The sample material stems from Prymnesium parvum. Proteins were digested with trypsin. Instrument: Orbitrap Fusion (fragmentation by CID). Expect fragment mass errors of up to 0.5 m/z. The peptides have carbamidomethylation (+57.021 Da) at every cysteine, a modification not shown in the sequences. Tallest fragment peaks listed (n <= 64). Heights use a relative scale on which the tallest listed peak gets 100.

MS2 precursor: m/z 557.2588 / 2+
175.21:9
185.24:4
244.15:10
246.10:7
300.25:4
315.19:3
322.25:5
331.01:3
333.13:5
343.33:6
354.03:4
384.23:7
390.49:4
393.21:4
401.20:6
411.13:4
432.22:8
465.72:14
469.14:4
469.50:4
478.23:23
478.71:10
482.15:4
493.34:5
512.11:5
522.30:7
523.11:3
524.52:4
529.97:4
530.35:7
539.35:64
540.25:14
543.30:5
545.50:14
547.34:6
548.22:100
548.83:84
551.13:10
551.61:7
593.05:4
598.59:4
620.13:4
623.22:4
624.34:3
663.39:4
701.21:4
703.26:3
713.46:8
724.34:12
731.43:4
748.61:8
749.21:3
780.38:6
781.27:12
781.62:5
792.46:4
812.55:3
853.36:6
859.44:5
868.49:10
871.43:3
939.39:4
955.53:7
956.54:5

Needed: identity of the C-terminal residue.
Arginine (R).

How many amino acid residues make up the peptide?
The peptide is 11 residues long.

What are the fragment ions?
175.21 y1 +R, 322.25 y2 +F, 393.21 y3 +A, 522.30 y4 +E, 724.34 y6 +TT, 781.27 y7 +G, 868.49 y8 +S, 955.53 y9 +S, 478.23 y9(2+), 246.10 b3 +SAS, 333.13 b4 +S, 792.46 b9, 939.39 b10 +F, 315.19 b4-H2O, 703.26 b8-H2O, 548.22 precursor-H2O(2+), 956.54 y9+i

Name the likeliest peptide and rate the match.
SASSGTTEAFR
Match probability: 0.99

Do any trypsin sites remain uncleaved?
No, none.

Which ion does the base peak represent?
Assignment for m/z 548.22: precursor-H2O(2+), i.e. the whole peptide after loss of water.

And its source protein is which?
FAM192A/Fyv6 N-terminal domain-containing protein (AB1Y20_004345, A0AB34IY72), residues 21 to 31.